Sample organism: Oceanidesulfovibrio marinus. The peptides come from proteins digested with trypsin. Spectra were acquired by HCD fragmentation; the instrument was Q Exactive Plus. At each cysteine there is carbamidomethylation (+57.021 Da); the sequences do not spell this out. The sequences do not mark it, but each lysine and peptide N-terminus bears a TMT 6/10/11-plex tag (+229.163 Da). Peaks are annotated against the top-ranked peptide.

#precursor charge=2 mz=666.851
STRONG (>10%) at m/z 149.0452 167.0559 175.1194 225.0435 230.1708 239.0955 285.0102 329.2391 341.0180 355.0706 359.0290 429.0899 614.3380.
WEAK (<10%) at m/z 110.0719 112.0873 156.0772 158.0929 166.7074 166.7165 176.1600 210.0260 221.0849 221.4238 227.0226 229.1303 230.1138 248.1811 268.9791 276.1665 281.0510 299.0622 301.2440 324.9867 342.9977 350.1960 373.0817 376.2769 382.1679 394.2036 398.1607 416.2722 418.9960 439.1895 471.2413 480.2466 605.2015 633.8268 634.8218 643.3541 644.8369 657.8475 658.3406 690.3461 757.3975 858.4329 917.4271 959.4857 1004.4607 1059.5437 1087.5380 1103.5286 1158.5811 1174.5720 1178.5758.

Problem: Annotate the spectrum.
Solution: y1 = 175.1194, y6 = 643.3541, y7 = 757.3975, y8 = 917.4271, y9 = 1004.4607, b1 = 329.2391, b2 = 416.2722, b4 = 690.3461, b6 = 858.4329, b7 = 959.4857, b8 = 1087.5380, b9 = 1158.5811, y1-NH3 = 158.0929, y2-NH3 = 229.1303, a1 = 301.2440, a8 = 1059.5437, prec-H2O++ = 657.8475, prec-NH3++ = 658.3406, R-NH3 immonium = 112.0873, cleaved tag = 230.1708

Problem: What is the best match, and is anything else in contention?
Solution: VSCNPATQAR (very strong, 99%)

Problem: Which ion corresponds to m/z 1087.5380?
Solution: m/z 1087.5380 corresponds to b8, i.e. the first 8 residues (VSCNPATQ), charge 1+.

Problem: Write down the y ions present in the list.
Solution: y1, y6, y7, y8 and y9.